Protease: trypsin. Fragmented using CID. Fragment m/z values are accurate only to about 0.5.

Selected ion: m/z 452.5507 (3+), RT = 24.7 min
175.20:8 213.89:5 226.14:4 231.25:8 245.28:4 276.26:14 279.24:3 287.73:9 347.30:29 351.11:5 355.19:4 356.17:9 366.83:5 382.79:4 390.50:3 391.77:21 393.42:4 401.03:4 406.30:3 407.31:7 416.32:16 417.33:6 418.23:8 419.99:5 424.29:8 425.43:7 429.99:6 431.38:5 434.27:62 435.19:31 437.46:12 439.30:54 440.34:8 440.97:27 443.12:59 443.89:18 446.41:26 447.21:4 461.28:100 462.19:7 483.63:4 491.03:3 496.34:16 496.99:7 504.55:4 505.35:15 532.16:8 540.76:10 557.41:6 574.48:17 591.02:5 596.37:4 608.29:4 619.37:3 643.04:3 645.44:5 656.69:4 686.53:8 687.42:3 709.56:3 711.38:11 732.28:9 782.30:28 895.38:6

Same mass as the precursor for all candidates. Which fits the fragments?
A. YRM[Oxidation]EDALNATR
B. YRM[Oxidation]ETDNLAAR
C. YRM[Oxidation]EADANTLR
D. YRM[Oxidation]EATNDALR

Chosen: A (YRM[Oxidation]EDALNATR). Series b and y, matched ions: 17 for A, 5 for B, 7 for C and 4 for D.

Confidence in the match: 99%
Assignments: 175.20 y1; 276.26 y2; 347.30 y3; 461.28 y4; 231.25 y4++; 574.48 y5; 287.73 y5++; 645.44 y6; 596.37 b4; 711.38 b5; 356.17 b5++; 782.30 b6; 391.77 b6++; 895.38 b7; 505.35 b8++; 540.76 b9++; 557.41 y5-NH3; 496.34 b8-H2O++; 439.30 a3; 462.19 y4 13C